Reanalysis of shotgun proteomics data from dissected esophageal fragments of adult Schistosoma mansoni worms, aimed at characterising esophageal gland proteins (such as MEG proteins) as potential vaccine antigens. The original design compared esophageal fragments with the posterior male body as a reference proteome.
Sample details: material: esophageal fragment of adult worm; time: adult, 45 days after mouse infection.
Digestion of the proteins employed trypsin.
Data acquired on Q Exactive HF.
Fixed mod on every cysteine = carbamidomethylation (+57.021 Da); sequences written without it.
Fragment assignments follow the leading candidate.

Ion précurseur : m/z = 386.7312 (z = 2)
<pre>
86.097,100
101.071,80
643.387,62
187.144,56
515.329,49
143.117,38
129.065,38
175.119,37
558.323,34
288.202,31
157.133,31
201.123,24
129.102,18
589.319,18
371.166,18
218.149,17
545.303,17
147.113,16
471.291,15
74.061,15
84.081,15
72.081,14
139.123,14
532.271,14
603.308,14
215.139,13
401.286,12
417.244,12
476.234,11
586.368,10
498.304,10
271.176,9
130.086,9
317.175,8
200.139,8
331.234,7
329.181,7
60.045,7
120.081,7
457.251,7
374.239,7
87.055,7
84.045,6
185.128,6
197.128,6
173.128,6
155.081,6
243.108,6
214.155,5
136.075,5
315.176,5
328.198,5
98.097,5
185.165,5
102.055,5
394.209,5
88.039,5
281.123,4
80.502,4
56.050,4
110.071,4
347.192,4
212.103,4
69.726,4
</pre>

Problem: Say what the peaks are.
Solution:
60.045,imm(S)
74.061,a1
84.081,imm(K-NH3)
86.097,imm(L/I)
129.102,y1-H2O
130.086,y1-NH3
147.113,y1
187.144,a2
197.128,b2-H2O
212.103,int PGG
215.139,b2
374.239,y4
471.291,y5
558.323,y6

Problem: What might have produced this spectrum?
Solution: TLSPGGLK
Est. probability: 98%
Probable second peptide in the scan: GAGANILR/2 at m/z 386.23, with b2 129.065, y1 175.119, y2 288.202, b5 371.166, y3 401.286, y4 515.329, y5 586.368, y6 643.387